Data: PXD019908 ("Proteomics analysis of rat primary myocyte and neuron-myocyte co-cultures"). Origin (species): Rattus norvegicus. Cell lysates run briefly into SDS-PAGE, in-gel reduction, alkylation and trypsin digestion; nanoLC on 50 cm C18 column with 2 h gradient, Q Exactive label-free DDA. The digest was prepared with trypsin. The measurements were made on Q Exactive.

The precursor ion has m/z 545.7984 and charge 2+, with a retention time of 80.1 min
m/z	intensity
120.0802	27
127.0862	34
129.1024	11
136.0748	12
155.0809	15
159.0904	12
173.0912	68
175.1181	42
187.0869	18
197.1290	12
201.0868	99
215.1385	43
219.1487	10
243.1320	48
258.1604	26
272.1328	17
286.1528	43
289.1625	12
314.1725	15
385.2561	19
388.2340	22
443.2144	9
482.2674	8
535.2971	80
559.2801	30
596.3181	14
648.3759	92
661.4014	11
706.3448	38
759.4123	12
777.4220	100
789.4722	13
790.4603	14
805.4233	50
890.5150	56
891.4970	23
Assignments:
175.12: y1
289.16: y2
388.23: y3
535.30: y4
648.38: y5
777.42: y6
890.52: y7
201.09: b2
314.17: b3
443.21: b4
272.13: y2-17
759.41: y6-18
173.09: a2
215.14: int(EI-28)
243.13: int(EI)
120.08: imm F
Call: AEIELFVNR
Probability: 99%
PTMs: none
Molecular formula: C49H79N13O15
Bonds covered: 7 of 8
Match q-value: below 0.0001
From protein: Transmembrane 9 superfamily member 2 (Tm9sf2, Q66HG5)
Taxon: Rattus norvegicus
Stretches of unproven order: A1-E2